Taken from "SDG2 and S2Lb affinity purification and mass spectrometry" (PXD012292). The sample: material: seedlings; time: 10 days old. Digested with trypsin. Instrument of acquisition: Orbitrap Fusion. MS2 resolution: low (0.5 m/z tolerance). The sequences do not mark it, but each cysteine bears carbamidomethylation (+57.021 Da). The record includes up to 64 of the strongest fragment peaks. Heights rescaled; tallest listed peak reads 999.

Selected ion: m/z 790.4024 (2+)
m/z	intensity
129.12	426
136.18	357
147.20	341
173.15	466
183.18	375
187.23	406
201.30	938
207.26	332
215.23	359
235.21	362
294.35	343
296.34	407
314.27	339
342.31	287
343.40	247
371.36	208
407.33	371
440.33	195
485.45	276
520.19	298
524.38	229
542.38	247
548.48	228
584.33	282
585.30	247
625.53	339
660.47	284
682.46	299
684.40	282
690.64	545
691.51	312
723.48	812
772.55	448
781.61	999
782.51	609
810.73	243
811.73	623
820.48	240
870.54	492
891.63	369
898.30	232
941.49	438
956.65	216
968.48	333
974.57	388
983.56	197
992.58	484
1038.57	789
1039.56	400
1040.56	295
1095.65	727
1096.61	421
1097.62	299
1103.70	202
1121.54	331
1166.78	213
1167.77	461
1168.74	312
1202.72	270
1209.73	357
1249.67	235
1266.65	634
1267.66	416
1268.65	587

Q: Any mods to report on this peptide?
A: Yes, oxidation on M14.

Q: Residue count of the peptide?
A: 15 residues.

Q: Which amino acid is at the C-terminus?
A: The residue is lysine (K).

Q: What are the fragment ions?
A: 147.20 (y1) | 294.35 (y2) | 407.33 (y3) | 723.48 (y6) | 870.54 (y7) | 941.49 (y8) | 1038.57 (y9) | 520.19 (y9 2+) | 1095.65 (y10) | 548.48 (y10 2+) | 1209.73 (y11) | 1266.65 (y12) | 690.64 (y13 2+) | 201.30 (b2) | 314.27 (b3) | 371.36 (b4) | 485.45 (b5) | 542.38 (b6) | 129.12 (y1-H2O) | 1249.67 (y12-NH3) | 183.18 (b2-H2O) | 296.34 (b3-H2O) | 524.38 (b6-H2O) | 173.15 (a2) | 682.46 (a8) | 781.61 (p-H2O 2+) | 1039.56 (y9 iso1) | 1096.61 (y10 iso1) | 1267.66 (y12 iso1)

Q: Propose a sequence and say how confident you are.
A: VTIGNGPAFGCVLM(ox)K
Posterior probability: 0.99